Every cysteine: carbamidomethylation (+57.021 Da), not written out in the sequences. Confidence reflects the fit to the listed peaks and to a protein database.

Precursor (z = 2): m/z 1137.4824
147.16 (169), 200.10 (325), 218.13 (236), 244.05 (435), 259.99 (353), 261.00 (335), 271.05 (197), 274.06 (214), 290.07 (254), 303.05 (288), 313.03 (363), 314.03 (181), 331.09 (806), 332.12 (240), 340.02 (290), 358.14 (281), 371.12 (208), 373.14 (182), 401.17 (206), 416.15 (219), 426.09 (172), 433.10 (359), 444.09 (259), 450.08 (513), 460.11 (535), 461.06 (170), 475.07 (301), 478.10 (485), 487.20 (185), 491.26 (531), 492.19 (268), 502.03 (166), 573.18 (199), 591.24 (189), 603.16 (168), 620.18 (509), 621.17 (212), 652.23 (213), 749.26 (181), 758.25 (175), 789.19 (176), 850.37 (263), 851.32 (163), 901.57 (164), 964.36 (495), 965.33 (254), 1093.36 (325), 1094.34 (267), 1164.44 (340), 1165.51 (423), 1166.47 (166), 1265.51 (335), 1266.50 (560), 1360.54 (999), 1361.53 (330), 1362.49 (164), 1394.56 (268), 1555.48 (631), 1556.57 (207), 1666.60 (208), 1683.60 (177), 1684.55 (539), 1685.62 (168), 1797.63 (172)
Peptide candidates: {"FSDGAIECETAENTEECIAK": "99%"}
Calculated monoisotopic mass: 2272.9464 Da
Precursor mass error: +1.7 ppm
Matched intensity: 43%
Bonds covered: 14 of 19
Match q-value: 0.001
Observed mass: 2272.950 Da
Order taken from the database: F1-A5, E7-C8
Assignments:
147.16 169 y1
200.10 325 y2-H2O
218.13 236 y2
244.05 435 ?
259.99 353 ?
261.00 335 ?
271.05 197 ?
274.06 214 ?
290.07 254 ?
303.05 288 ?
313.03 363 ?
314.03 181 ?
331.09 806 y3
332.12 240 ?
340.02 290 ?
358.14 281 ?
371.12 208 ?
373.14 182 ?
401.17 206 ?
416.15 219 ?
426.09 172 ?
433.10 359 ?
444.09 259 ?
450.08 513 a5
460.11 535 b5-H2O
461.06 170 b5-H2O isotope
475.07 301 ?
478.10 485 b5
487.20 185 ?
491.26 531 y4
492.19 268 ?
502.03 166 ?
573.18 199 b6-H2O
591.24 189 b6
603.16 168 y5-NH3
620.18 509 y5
621.17 212 y5 isotope
652.23 213 ?
749.26 181 y6
758.25 175 ?
789.19 176 ?
850.37 263 y7
851.32 163 y7 isotope
901.57 164 ?
964.36 495 y8
965.33 254 y8 isotope
1093.36 325 y9
1094.34 267 y9 isotope
1164.44 340 y10
1165.51 423 ?
1166.47 166 ?
1265.51 335 y11
1266.50 560 ?
1360.54 999 ?
1361.53 330 ?
1362.49 164 ?
1394.56 268 y12
1555.48 631 ?
1556.57 207 ?
1666.60 208 y14-NH3
1683.60 177 y14
1684.55 539 ?
1685.62 168 ?
1797.63 172 ?

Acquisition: The protein sample was treated with trypsin for digestion. Fragmentation was carried out by HCD. The fragment scans are low resolution (about ±0.5 m/z).